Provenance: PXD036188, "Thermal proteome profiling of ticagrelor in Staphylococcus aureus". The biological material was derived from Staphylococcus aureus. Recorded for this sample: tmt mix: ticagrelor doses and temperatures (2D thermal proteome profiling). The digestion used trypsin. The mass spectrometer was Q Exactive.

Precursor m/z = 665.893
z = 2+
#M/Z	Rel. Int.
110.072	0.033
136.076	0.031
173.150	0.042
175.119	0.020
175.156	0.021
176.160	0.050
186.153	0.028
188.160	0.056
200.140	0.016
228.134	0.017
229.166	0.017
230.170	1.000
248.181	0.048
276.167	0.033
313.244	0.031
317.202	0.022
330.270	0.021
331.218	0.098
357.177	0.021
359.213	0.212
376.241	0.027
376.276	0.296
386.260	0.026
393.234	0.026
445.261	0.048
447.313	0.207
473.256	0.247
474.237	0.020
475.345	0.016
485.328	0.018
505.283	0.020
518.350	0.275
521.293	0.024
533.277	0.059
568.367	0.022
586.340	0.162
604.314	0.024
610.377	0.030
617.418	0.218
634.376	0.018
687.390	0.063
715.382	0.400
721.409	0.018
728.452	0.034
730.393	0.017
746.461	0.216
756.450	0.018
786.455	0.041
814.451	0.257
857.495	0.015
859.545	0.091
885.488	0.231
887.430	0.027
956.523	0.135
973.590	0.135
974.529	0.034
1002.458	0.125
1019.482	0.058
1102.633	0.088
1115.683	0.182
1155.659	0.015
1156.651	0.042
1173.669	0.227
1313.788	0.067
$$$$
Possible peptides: {"(+229.16)-YQTVYAK(+229.16)": 0.90}
Elemental formula: C57[13C]8H101N11[15N]2O16 | Theoretical neutral mass: 1329.7698 Da | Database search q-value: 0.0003 | Protein: S-adenosylmethionine:tRNA ribosyltransferase-isomerase (queA, P65950) | Taxon: Staphylococcus aureus | Order taken from the database: T3-V4
Fragment annotation: 376.276 -> y1, 447.313 -> y2, 610.377 -> y3, 393.234 -> b1, 521.293 -> b2, 721.409 -> b4, 136.076 -> imm Y, 230.170 -> cleaved tag